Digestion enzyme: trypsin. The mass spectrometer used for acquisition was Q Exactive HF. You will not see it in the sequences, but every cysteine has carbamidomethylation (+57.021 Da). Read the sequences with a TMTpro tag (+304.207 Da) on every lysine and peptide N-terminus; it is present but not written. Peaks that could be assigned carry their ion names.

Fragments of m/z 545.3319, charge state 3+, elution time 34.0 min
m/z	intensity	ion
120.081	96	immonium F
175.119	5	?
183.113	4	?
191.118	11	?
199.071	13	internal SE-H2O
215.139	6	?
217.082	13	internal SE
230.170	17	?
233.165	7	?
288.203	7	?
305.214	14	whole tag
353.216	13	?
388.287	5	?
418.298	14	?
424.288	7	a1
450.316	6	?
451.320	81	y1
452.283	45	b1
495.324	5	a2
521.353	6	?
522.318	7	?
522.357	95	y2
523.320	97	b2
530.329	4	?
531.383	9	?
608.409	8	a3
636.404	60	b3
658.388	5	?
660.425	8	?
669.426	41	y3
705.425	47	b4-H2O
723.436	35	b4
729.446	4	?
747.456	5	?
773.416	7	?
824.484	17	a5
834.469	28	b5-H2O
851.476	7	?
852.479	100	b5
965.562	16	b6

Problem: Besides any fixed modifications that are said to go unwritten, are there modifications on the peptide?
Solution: None.

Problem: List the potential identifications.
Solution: FAISELFAK
Reliability: 0.99

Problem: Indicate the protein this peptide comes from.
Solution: Nucleolin (Ncl, P09405), residues 327 to 335.